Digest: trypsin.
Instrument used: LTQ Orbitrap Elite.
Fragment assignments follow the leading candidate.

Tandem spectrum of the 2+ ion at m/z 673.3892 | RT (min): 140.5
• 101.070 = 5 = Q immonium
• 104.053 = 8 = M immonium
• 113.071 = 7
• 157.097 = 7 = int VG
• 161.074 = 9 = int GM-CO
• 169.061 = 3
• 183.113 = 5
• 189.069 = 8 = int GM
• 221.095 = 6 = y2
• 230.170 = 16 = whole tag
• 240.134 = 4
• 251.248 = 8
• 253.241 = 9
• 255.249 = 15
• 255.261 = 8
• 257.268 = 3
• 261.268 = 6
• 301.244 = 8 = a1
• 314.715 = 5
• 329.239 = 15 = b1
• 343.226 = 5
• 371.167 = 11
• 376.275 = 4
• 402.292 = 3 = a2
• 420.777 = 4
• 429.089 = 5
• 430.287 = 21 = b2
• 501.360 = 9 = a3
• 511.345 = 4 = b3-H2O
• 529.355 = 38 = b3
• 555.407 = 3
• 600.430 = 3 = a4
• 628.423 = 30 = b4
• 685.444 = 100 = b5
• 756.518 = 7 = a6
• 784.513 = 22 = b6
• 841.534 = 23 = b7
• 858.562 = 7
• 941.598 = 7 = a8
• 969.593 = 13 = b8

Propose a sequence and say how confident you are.
* (+229.16)-VTVVGVGQVGMA - 99%